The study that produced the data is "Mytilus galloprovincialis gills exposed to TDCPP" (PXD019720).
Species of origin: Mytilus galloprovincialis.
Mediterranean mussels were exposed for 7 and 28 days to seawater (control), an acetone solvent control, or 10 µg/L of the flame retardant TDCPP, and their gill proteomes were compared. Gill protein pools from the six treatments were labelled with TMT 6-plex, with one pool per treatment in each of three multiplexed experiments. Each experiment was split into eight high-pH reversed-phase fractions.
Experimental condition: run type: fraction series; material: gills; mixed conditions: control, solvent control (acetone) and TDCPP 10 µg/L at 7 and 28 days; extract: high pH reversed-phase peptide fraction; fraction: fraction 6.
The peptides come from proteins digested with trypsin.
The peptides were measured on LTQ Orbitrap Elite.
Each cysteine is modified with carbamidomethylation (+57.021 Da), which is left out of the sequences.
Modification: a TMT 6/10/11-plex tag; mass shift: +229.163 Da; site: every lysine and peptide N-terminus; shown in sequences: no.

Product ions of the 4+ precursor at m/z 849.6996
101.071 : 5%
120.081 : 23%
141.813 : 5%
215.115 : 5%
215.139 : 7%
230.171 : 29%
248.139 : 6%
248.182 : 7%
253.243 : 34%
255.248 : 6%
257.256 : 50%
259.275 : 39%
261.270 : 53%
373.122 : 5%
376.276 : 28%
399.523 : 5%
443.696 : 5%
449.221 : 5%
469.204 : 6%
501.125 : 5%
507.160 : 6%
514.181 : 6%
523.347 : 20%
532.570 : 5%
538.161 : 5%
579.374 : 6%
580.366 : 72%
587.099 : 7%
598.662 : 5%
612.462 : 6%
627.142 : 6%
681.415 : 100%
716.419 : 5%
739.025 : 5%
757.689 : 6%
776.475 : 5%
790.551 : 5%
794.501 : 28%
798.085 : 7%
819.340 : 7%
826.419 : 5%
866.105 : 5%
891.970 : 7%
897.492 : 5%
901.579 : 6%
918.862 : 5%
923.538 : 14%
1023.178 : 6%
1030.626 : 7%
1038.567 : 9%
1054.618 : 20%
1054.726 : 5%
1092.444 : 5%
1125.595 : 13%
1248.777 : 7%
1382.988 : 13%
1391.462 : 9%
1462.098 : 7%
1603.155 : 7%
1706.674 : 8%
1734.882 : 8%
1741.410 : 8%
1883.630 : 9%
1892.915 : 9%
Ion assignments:
376.276,y1
523.347,y2
580.366,y3
681.415,y4
794.501,y5
923.538,y6
1038.567,y7
1125.595,y8
1054.618,b5
776.475,y5-H2O
826.419,b11-NH3 2+
215.139,internal-TL
514.181,internal-PEGDD
101.071,immonium Q
120.081,immonium F
230.171,intact tag
Proposed sequence: GSWKHPEGDDTLLQFTSDELTGFK (0.90)
Molecular formula: C145[13C]12H238N33[15N]3O47
Calculated monoisotopic mass: 3394.7654 Da
Matched intensity: 46%
Bond coverage: 9 of 23
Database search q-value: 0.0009
Organism: Mytilus galloprovincialis
Order not fixed by the main ion series: G1-H5, P6-T16